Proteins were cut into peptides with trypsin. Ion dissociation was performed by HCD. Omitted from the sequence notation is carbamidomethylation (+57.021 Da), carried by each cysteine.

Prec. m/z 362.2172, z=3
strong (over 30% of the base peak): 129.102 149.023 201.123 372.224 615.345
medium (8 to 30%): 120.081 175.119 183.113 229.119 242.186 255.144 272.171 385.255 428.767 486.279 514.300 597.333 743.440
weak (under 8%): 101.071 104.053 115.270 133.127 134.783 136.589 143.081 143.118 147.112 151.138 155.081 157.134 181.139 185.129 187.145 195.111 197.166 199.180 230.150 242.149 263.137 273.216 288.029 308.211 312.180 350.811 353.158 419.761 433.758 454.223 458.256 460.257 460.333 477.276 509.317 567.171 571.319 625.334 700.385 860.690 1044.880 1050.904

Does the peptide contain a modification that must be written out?
None.

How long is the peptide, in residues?
Residue count: 9.

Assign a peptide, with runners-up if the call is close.
LDLKTELPR, 99%

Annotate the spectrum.
m/z 136.589: y2++
m/z 175.119: y1
m/z 201.123: a2
m/z 229.119: b2
m/z 230.150: int(KT)
m/z 242.186: int(LK)
m/z 255.144: y2-NH3
m/z 272.171: y2
m/z 372.224: y6++
m/z 385.255: y3
m/z 419.761: y7-H2O++
m/z 428.767: y7++
m/z 477.276: y8-H2O++
m/z 486.279: y8++
m/z 514.300: y4
m/z 597.333: y5-H2O
m/z 615.345: y5
m/z 700.385: b6
m/z 743.440: y6

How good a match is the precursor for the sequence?
The calculated m/z comes out at 362.2169, for an error of +0.9 ppm.

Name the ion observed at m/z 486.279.
m/z 486.279, ion y8++, the last 8 residues (DLKTELPR), charge 2+.